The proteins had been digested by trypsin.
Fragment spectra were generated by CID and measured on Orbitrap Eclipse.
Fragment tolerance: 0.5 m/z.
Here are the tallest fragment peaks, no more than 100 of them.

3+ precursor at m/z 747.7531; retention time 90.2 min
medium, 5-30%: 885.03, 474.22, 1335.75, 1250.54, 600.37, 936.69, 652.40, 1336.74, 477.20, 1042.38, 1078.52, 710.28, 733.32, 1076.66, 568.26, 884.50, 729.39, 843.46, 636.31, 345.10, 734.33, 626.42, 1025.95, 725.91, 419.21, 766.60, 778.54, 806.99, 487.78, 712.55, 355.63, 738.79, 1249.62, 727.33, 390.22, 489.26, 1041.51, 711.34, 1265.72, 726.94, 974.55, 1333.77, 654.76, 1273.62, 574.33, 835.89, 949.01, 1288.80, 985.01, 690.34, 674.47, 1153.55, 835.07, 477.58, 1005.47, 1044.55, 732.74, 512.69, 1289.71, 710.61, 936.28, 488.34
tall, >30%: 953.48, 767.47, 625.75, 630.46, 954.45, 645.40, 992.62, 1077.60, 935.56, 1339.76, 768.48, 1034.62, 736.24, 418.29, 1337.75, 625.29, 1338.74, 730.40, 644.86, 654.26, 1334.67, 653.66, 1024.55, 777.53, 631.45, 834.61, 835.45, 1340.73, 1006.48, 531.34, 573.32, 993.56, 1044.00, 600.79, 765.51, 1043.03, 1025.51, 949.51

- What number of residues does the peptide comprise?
  Residue count: 18.

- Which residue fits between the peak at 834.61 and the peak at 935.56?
  The residue mass of threonine (T) is 101.05, which matches the gap of 100.95.

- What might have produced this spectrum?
  (tmtpro)-LLVFGTGPQAWGHVEAVR (0.99)

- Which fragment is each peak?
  [(345.10, "y3"), (390.22, "a1"), (418.29, "b1"), (419.21, "b1 M+1"), (474.22, "y4"), (512.69, "y9(2+)"), (531.34, "b2"), (573.32, "y5"), (574.33, "y5 M+1"), (600.37, "b9-18(2+)"), (625.75, "y11(2+)"), (630.46, "b3"), (631.45, "b3 M+1"), (644.86, "b10(2+)"), (654.26, "y12(2+)"), (710.28, "y6"), (767.47, "y7"), (768.48, "y7 M+1"), (777.53, "b4"), (778.54, "b4 M+1"), (834.61, "b5"), (835.07, "b13(2+)"), (884.50, "b14(2+)"), (935.56, "b6"), (949.51, "b15(2+)"), (953.48, "y8"), (954.45, "y8 M+1"), (985.01, "b16(2+)"), (992.62, "b7"), (993.56, "b7 M+1"), (1024.55, "y9"), (1025.51, "y9 M+1"), (1249.62, "y11"), (1288.80, "b10"), (1289.71, "b10 M+1")]

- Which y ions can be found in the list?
  y3, y4, y5, y6, y7, y8, y9, y11 and y12.